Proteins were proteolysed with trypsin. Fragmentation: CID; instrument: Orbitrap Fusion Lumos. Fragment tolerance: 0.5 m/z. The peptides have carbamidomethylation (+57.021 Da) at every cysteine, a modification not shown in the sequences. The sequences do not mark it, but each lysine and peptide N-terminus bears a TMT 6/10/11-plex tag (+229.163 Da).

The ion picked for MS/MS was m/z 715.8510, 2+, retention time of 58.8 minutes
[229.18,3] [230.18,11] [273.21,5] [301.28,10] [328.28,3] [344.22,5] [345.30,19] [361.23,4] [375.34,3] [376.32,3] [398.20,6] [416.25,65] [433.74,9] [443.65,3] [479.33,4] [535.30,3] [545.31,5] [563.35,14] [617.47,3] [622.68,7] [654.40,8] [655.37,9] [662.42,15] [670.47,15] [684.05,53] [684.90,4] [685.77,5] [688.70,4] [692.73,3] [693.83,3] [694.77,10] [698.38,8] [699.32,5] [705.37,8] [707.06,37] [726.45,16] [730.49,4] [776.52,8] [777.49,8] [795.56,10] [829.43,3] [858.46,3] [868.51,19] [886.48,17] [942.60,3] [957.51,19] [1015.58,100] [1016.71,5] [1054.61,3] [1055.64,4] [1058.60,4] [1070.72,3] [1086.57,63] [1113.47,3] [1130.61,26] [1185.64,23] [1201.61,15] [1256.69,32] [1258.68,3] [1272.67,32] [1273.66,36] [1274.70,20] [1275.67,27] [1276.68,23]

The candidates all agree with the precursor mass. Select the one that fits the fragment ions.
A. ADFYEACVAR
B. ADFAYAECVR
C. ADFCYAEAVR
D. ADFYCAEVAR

Answer: D
The matched b and y ions number 12 for A, 8 for B, 13 for C and 16 for D.

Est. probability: 99%
What each peak is:
- y3, 345.30
- y6, 705.37
- y7, 868.51
- y8, 1015.58
- y9, 1130.61
- b1, 301.28
- b2, 416.25
- b3, 563.35
- b4, 726.45
- b5, 886.48
- b6, 957.51
- b7, 1086.57
- b8, 1185.64
- b9, 1256.69
- y2-NH3, 229.18
- y3-NH3, 328.28
- y9-NH3, 1113.47
- b2-H2O, 398.20
- a3, 535.30
- a4, 698.38
- a5, 858.46
- a7, 1058.60
- parent-H2O(2+), 707.06
- y8+i, 1016.71